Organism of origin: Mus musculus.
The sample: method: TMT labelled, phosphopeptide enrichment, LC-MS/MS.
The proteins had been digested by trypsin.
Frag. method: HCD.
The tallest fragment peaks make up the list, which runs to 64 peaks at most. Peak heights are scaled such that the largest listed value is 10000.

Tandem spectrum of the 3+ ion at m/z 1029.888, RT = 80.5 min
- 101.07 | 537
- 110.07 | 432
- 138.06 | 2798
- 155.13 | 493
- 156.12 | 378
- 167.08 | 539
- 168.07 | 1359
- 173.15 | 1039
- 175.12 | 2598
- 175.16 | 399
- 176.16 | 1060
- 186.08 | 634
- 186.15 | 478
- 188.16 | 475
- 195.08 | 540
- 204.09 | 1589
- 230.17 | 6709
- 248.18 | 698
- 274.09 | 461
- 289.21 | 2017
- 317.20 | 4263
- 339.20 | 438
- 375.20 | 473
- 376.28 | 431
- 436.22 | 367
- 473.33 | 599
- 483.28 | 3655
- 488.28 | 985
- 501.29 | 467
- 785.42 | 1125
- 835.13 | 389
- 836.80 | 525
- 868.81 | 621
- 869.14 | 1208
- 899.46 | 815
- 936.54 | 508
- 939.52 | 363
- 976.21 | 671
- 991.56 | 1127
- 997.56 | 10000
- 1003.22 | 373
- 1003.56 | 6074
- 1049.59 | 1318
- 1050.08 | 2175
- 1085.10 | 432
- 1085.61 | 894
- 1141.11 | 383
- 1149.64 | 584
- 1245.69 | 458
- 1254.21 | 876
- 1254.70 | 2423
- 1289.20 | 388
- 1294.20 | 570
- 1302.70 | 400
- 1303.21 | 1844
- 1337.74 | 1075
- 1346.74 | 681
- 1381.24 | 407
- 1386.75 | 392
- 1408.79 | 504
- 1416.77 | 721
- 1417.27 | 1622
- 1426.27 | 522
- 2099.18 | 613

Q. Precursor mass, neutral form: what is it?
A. Neutral mass = 3 × (m/z − 1.00728) = 3086.642 Da.

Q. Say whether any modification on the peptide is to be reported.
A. Yes, namely a TMT 6/10/11-plex tag on the N-terminus, phosphorylation on S3, a TMT 6/10/11-plex tag on K10 and a TMT 6/10/11-plex tag on K12.

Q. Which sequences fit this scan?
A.
- (tmt)-SPS(ph)PLQAPEK(tmt)EK(tmt)ENPAELAER 99%

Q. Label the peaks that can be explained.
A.
101.07  imm Q
175.12  y1
230.17  intact tag
289.21  a1
317.20  b1
339.20  int. PLQ
375.20  y3
483.28  b3-H3PO4
488.28  y4
785.42  y7
899.46  y8
936.54  y12²⁺
1049.59  y14²⁺
1050.08  y14²⁺ isotope
1085.10  y15²⁺
1085.61  y15²⁺ isotope
1245.69  y18-NH3²⁺
1254.21  y18²⁺
1254.70  y18²⁺ isotope

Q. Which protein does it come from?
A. Protein EFR3 homolog B (Efr3b, Q6ZQ18), residues 214 to 234.

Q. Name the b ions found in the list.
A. b1.

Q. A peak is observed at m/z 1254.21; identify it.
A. m/z 1254.21 is assigned as y18²⁺, that is, the last 18 residues (PLQAPEKEKENPAELAER), charge 2+.

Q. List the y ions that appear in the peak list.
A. y1, y3, y4, y7, y8, y12, y14, y15 and y18.